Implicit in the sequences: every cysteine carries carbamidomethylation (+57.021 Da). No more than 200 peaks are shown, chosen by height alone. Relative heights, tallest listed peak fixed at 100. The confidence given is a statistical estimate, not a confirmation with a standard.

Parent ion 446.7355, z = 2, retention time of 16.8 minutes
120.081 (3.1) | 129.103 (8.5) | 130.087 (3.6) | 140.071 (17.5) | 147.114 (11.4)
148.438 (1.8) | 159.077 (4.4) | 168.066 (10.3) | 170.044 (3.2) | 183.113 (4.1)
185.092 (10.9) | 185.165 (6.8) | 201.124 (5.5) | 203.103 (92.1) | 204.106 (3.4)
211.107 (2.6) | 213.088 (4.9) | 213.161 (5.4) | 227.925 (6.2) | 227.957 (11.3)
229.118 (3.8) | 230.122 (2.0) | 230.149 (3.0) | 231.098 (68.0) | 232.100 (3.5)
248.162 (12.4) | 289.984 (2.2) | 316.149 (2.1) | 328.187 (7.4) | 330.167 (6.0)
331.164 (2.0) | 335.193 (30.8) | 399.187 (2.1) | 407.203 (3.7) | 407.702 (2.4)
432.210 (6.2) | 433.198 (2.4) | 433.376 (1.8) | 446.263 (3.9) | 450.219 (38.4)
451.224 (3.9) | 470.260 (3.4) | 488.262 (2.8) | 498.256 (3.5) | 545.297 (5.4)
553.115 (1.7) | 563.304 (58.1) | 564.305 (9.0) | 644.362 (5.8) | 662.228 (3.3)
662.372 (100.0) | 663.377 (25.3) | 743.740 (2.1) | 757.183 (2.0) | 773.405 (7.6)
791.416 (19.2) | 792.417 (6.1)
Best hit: TEVLDSTK, 0.99
PTMs: none
Elemental formula: C37H65N9O16
Calculated monoisotopic mass: 891.4549 Da
Precursor mass error: +1.7 ppm
Intensity explained: 84%
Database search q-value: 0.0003
Protein's organism: Heterocephalus glaber
Observed mass: 891.456 Da
Order not fixed by the main ion series: none
Ion assignments:
147.114 y1
248.162 y2
335.193 y3
450.219 y4
563.304 y5
662.372 y6
791.416 y7
231.098 b2
330.167 b3
129.103 y1-H2O
130.087 y1-NH3
230.149 y2-H2O
432.210 y4-H2O
433.198 y4-NH3
545.297 y5-H2O
644.362 y6-H2O
773.405 y7-H2O
213.088 b2-H2O
203.103 a2
185.165 int. VL-CO
201.124 int. EV-CO
211.107 int. EV-H2O
213.161 int. VL
229.118 int. EV
316.149 int. LDS
328.187 int. VLD
204.106 a2 iso1
232.100 b2 iso1
451.224 y4 iso1
564.305 y5 iso1
663.377 y6 iso1
792.417 y7 iso1

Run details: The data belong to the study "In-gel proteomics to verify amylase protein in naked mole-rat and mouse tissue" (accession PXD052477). Organisms in this study: Mus musculus and Heterocephalus glaber. Sample details: extract: in-gel tryptic digest. The protease used was trypsin. Acquired on Orbitrap Exploris 480 with HCD.